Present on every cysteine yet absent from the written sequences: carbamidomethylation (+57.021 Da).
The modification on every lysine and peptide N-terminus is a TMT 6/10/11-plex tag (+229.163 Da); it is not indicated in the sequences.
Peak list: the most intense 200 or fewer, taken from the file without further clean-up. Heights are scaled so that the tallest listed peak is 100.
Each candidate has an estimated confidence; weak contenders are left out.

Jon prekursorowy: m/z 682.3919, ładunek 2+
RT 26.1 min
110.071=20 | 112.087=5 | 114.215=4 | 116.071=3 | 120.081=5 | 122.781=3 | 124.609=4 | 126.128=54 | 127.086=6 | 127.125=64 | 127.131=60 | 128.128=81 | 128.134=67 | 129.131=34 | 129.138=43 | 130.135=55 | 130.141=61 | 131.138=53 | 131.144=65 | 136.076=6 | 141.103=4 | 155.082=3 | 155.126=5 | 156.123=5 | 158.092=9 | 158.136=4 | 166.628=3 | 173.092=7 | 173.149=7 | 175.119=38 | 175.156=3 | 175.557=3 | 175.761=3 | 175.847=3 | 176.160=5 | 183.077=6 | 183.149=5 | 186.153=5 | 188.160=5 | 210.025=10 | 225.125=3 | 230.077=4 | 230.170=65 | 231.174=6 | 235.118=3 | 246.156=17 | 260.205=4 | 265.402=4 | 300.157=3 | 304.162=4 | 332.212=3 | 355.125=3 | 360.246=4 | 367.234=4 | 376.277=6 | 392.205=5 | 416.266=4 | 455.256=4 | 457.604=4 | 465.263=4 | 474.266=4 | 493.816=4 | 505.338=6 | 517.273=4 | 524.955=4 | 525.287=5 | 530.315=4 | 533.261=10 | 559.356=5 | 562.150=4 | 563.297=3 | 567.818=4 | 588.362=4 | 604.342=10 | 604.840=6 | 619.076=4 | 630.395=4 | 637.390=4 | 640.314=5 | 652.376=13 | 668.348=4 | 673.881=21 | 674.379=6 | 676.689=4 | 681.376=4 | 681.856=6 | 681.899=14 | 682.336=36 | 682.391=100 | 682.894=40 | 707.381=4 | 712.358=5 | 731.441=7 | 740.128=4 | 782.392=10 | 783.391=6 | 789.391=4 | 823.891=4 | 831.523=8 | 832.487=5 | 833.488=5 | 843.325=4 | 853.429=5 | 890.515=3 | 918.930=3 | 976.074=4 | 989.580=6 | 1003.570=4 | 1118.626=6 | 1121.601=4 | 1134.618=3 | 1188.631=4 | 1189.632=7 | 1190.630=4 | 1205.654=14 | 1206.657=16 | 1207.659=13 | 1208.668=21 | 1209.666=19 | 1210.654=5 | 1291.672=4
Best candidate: MGDKVEAR
Confidence: secure
PTMs: only the fixed ones
Calculated monoisotopic mass: 1362.7695 Da
Backbone bonds with an ion: 6 of 7
Order not shown by the fragments: G2-D3
Fragment ions: 112.087 is imm R-NH3, 126.128 is reporter, 127.125 is reporter, 127.131 is reporter, 128.128 is reporter, 128.134 is reporter, 129.131 is reporter, 129.138 is reporter, 130.135 is reporter, 130.141 is reporter, 131.138 is reporter, 131.144 is reporter, 158.092 is y1-NH3, 175.119 is y1, 230.170 is intact tag, 231.174 is intact tag isotope, 246.156 is y2, 300.157 is VEA internal, 416.266 is y5++, 465.263 is y6-NH3++, 474.266 is y4, 530.315 is GDK internal, 533.261 is b3, 673.881 is p-NH3++, 674.379 is p-NH3++ isotope, 682.391 is p++, 682.894 is p++ isotope, 831.523 is y5, 890.515 is b4, 989.580 is b5, 1003.570 is y7, 1118.626 is b6

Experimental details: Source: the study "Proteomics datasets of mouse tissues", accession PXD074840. Material from Mus musculus was analysed. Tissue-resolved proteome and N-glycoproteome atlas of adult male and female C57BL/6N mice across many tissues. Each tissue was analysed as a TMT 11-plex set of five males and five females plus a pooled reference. Experimental condition: strain: C57BL/6N; sex: male and female mixed in TMT set. Digestion protease: trypsin. Fragment spectra were generated by HCD and measured on Orbitrap Exploris 240.